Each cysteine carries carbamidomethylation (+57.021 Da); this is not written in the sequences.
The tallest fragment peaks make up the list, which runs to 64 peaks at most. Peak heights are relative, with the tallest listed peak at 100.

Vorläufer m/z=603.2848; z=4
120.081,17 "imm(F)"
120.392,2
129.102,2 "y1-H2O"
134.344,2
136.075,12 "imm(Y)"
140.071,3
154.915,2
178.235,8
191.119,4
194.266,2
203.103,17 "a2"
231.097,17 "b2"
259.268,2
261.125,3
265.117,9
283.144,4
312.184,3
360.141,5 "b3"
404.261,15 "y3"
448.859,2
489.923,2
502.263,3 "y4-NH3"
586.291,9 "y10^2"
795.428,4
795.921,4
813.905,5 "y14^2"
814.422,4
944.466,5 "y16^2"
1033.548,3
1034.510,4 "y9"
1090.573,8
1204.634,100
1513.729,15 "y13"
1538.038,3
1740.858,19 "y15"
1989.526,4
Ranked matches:
1. TEEYFNLNVEHEDSALDTRK (90%)
Molecular formula: C103H156N28O39 | Calculated mass: 2409.1084 Da | Precursor mass error: +0.7 ppm | Explained intensity: 45% | Bond coverage: 9 of 19 | Protein: DNA repair endonuclease XPF (LOC113497252, A0A7E5VW12) | Protein's organism: Trichoplusia ni | Measured neutral mass: 2409.110 Da

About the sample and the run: Organisms in this study: Spodoptera frugiperda and Trichoplusia ni. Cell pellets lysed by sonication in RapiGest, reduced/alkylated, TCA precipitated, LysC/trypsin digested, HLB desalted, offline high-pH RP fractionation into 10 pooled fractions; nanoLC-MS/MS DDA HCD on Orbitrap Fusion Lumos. Recorded for this sample: strain: High Five; material: cells; extract: tryptic peptides, high pH reversed-phase prefractionated; method: MaxQuant Andromeda peak list, HCD FTMS. enzyme=trypsin. Fragments with a clear isotope pattern were recalculated as singly charged ions.